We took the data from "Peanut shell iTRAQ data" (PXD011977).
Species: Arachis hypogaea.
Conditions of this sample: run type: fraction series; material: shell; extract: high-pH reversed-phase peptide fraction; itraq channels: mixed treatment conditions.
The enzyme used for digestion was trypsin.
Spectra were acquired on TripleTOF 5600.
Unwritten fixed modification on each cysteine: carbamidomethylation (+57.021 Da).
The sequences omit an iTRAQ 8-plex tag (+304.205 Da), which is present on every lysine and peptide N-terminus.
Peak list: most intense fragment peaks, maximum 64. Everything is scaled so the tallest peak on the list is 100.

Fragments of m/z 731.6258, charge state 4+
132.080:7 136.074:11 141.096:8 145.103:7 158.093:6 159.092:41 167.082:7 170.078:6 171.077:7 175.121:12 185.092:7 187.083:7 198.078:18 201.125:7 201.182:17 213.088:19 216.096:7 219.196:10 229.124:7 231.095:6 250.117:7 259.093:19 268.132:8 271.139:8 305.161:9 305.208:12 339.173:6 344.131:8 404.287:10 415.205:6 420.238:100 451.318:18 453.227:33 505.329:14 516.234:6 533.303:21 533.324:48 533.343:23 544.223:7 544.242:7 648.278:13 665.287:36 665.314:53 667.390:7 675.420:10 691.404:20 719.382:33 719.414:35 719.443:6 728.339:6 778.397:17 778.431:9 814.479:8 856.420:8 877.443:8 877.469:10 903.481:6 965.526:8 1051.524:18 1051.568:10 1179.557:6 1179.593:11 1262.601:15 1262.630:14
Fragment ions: {"y1+": 175.121, "y3+": 453.227, "y5+": 665.314, "y6+": 778.397, "y7+": 877.469, "y9+": 1051.524, "y10+": 1179.593, "b1+": 420.238, "b2+": 533.324, "b3+": 719.414, "b5+": 903.481, "b8+": 1262.630, "y1-NH3+": 158.093, "y2-NH3+": 305.161, "y5-NH3+": 648.278, "a2+": 505.329, "a3+": 691.404, "int. PS-H2O": 167.082, "int. PS": 185.092, "int. PD": 213.088, "int. EE": 259.093, "int. PDM": 344.131, "imm(W)": 159.092}
Best match: DIWPSTEEIAQAVQSSVLPDMFR (0.99)
Mods: only the fixed ones
Order not fixed by the main ion series: P4-S5, T6-E8, I9-V13, P19-D20, M21-F22